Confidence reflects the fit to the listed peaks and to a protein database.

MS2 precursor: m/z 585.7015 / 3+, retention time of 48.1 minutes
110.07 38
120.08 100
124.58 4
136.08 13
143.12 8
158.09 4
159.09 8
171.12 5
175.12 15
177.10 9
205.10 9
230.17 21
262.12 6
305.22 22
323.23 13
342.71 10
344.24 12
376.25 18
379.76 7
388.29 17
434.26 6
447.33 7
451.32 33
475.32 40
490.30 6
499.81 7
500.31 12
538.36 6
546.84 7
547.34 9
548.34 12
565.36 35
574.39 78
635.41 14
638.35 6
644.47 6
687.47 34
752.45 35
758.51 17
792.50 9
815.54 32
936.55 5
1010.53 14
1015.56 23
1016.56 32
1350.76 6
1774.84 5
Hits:
1. (tmtpro)-AVVLAGFGGLNK(tmtpro) picked at isotope +1, probability 0.90
Formula: C69[13C]14H138N16[15N]4O20; Calculated mass: 1753.0747 Da
Fragment ions: 451.32 is y1, 565.36 is y2, 792.50 is y5, 376.25 is b1, 475.32 is b2, 574.39 is b3, 687.47 is b4, 758.51 is b5, 815.54 is b6, 548.34 is y2-NH3, 447.33 is a2, 143.12 is internal GL-CO, 171.12 is internal GL, 177.10 is internal GF-CO, 205.10 is internal GF, 262.12 is internal GFG, 120.08 is imm. F, 305.22 is tag ion

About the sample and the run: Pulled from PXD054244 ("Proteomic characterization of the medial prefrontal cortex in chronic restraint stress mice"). Source organism: Mus musculus. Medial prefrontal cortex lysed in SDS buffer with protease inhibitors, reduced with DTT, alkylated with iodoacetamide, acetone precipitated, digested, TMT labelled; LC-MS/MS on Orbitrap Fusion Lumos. Conditions of this sample: material: medial prefrontal cortex. Proteolysis: trypsin. Measurements were performed with Orbitrap Fusion Lumos as the instrument.